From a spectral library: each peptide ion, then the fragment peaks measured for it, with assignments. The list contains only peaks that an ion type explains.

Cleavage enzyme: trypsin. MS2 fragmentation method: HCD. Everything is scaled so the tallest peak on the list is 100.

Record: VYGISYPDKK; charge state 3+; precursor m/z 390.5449
129.102[25] (y(1)-18)
129.594[3] (y(2)-17(2+))
130.087[6] (y(1)-17)
136.076[100] (imm(Y))
143.118[32] (int(GI-28))
147.113[9] (y(1))
171.113[8] (int(GI))
173.129[2] (int(IS-28))
193.098[3] (int(YG-28))
201.124[2] (int(IS))
213.087[5] (int(PD))
221.093[7] (int(YG))
223.108[7] (int(SY-28))
235.145[18] (a(2))
240.135[3] (int(GIS-18))
244.129[3] (int(DK))
251.103[2] (int(SY))
257.197[3] (y(2)-18)
258.146[4] (int(GIS))
263.138[4] (b(2))
275.209[17] (y(2))
320.163[3] (b(3))
334.177[1] (int(YGI))
341.183[14] (int(PDK))
454.253[1] (y(8)(2+))
469.279[3] (y(4)-18)
487.288[29] (y(4))
632.345[1] (y(5)-18)
650.354[6] (y(5))
719.375[1] (y(6)-18)
737.384[18] (y(6))
907.493[6] (y(8))
Probability: 99%

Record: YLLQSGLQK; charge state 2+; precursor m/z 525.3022
129.103[12] (y(1)-18)
130.087[6] (y(1)-17)
136.076[100] (imm(Y))
143.118[2] (int(GL-28))
147.113[9] (y(1))
171.113[2] (int(GL))
199.181[4] (int(LL-28))
216.098[2] (int(QS))
227.176[2] (int(LL))
242.151[9] (int(LQ))
249.160[56] (a(2))
257.162[4] (y(2)-18)
258.145[13] (y(2)-17)
275.172[8] (y(2))
277.155[18] (b(2))
299.171[4] (int(GLQ))
355.233[2] (int(LLQ))
386.204[5] (int(LQSG))
388.257[3] (y(3))
445.277[6] (y(4))
532.311[21] (y(5))
642.354[5] (y(6)-18)
643.343[13] (y(6)-17)
660.366[13] (y(6))
773.453[34] (y(7))
886.542[6] (y(8))
Probability: 99%

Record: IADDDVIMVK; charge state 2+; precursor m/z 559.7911
129.103[40] (y(1)-18)
130.087[21] (y(1)-17)
147.113[50] (y(1))
157.134[100] (a(2))
185.129[50] (b(2))
246.182[20] (y(2))
300.157[6] (b(3))
328.189[9] (int(DVI))
330.130[13] (int(DDV))
346.089[29] (int(DDD))
377.222[43] (y(3))
417.127[9] (int(ADDD))
443.214[10] (int(DDVI))
445.158[44] (int(DDDV))
490.308[26] (y(4))
589.374[11] (y(5))
629.280[23] (b(6))
704.400[9] (y(6))
819.431[15] (y(7))
934.455[48] (y(8))
1005.492[57] (y(9))
Probability: 99%

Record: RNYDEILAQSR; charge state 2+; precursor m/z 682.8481
112.087[15] (imm(R-17))
136.076[9] (imm(Y))
157.109[20] (y(1)-18)
158.093[13] (y(1)-17)
175.119[44] (y(1))
200.103[6] (int(AQ))
245.126[14] (y(2)-17)
254.126[5] (b(2)-17)
262.151[7] (y(2))
271.152[5] (b(2))
373.185[7] (y(3)-17)
444.224[8] (y(4)-17)
461.248[7] (y(4))
532.218[12] (b(4)-17)
549.242[51] (b(4))
574.334[9] (y(5))
661.260[5] (b(5)-17)
673.844[13] (precursor-18(2+))
674.339[100] (precursor-17(2+))
678.288[21] (b(5))
687.416[15] (y(6))
774.348[6] (b(6)-17)
791.369[22] (b(6))
816.461[50] (y(7))
876.459[9] (a(7))
887.432[6] (b(7)-17)
904.451[22] (b(7))
931.484[10] (y(8))
947.494[6] (a(8))
975.497[23] (b(8))
1094.549[15] (y(9))
1103.557[10] (b(9))
1162.581[7] (a(10))
1190.576[8] (b(10))
1191.576[9] (y(10)-17)
1208.595[23] (y(10))
Probability: 99%